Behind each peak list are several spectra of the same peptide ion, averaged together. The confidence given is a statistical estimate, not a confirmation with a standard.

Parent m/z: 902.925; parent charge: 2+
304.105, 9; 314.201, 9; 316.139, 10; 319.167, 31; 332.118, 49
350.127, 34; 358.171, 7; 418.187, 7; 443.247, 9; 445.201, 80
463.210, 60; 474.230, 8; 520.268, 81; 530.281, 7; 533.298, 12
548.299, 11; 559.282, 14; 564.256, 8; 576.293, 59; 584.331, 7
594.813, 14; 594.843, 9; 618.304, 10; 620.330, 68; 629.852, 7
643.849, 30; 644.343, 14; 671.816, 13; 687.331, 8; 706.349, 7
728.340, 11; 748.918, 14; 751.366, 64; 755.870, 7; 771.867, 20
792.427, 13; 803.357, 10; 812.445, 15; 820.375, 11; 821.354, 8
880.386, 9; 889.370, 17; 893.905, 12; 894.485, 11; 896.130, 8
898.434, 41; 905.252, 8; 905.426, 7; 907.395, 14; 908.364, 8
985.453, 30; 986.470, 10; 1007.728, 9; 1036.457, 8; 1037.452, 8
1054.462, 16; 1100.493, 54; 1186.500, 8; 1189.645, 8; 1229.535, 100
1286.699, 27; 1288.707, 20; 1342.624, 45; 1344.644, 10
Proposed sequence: DFSLIEDSFMSTIGSR, probability 99%
Modified residues: none
Chemical formula: C78H121N19O28S
Order not fixed by the main ion series: D1-F2, T12-I13, G14-R16
Peaks accounted for:
304.105, 9 = ?; 314.201, 9 = internal SLI; 316.139, 10 = ?; 319.167, 31 = y3; 332.118, 49 = b3-H2O
350.127, 34 = b3; 358.171, 7 = ?; 418.187, 7 = ?; 443.247, 9 = internal SLIE; 445.201, 80 = b4-H2O
463.210, 60 = b4; 474.230, 8 = ?; 520.268, 81 = ?; 530.281, 7 = ?; 533.298, 12 = y5
548.299, 11 = a5; 559.282, 14 = ?; 564.256, 8 = ?; 576.293, 59 = b5; 584.331, 7 = ?
594.813, 14 = ?; 594.843, 9 = ?; 618.304, 10 = ?; 620.330, 68 = y6; 629.852, 7 = ?
643.849, 30 = ?; 644.343, 14 = ?; 671.816, 13 = y12^2; 687.331, 8 = b6-H2O; 706.349, 7 = ?
728.340, 11 = y13^2; 748.918, 14 = ?; 751.366, 64 = y7; 755.870, 7 = ?; 771.867, 20 = y14^2
792.427, 13 = ?; 803.357, 10 = ?; 812.445, 15 = ?; 820.375, 11 = b7; 821.354, 8 = ?
880.386, 9 = ?; 889.370, 17 = b8-H2O; 893.905, 12 = prec-H2O^2; 894.485, 11 = ?; 896.130, 8 = ?
898.434, 41 = y8; 905.252, 8 = ?; 905.426, 7 = ?; 907.395, 14 = b8; 908.364, 8 = ?
985.453, 30 = y9; 986.470, 10 = y9 13C; 1007.728, 9 = ?; 1036.457, 8 = b9-H2O; 1037.452, 8 = b9-H2O 13C
1054.462, 16 = b9; 1100.493, 54 = y10; 1186.500, 8 = ?; 1189.645, 8 = ?; 1229.535, 100 = y11
1286.699, 27 = ?; 1288.707, 20 = ?; 1342.624, 45 = y12; 1344.644, 10 = ?

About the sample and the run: Species: Zea mays. Fragmentation technique: CID.